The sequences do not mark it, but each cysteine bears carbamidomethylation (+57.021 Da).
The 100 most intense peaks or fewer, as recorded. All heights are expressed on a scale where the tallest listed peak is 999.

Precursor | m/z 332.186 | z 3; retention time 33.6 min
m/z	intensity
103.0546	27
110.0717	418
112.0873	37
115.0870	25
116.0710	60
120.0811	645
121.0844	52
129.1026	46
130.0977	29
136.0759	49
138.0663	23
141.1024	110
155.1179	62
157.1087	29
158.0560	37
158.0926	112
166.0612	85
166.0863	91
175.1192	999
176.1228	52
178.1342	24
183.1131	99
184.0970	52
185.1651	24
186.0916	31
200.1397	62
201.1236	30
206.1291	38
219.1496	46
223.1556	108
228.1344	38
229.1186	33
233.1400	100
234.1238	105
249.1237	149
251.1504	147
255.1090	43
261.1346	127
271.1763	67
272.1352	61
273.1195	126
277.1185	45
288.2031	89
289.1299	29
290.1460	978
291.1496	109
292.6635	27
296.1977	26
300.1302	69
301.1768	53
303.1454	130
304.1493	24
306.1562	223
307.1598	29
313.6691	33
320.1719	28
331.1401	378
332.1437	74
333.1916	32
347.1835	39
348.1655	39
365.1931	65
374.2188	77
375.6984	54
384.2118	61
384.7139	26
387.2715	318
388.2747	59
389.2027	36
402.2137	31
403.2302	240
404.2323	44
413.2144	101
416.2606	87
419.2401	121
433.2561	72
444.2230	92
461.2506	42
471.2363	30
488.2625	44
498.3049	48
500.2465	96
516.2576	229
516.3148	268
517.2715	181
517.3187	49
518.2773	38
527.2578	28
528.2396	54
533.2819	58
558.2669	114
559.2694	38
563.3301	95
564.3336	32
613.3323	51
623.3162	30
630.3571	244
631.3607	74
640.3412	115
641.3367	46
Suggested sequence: NIHLNLDR (99%)
PTMs: none
Formula: C42H71N15O13
Share of listed intensity explained: 44%
Marked peaks: H immonium 110.07, R-17 immonium 112.09, y1-18 157.11, y1-17 158.09, y1 175.12, y1 13C 176.12, a2 200.14, int(LD-28) 201.12, int(IH-28) 223.16, b2 228.13, int(LD) 229.12, int(IH) 251.15, y2-18 272.14, y2-17 273.12, y2 290.15, y2 13C 291.15, b3-18 347.18, b3-17 348.17, b3 365.19, y6-17^2+ 375.70, y6^2+ 384.21, y6^2+ 13C 384.71, y3 403.23, y3 13C 404.23, b4-17 461.25, y4-17 500.25, y4 517.27, y4 13C 518.28, y5-17 613.33, y5 630.36, y5 13C 631.36

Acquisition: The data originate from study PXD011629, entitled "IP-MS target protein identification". Experimental condition: material: SDS-PAGE gel band of immunoprecipitate; treatment: immunoprecipitation with monoclonal antibody; extract: antibody pull-down, in-gel digest. Peptides were produced with trypsin as the protease. Dissociation method: HCD.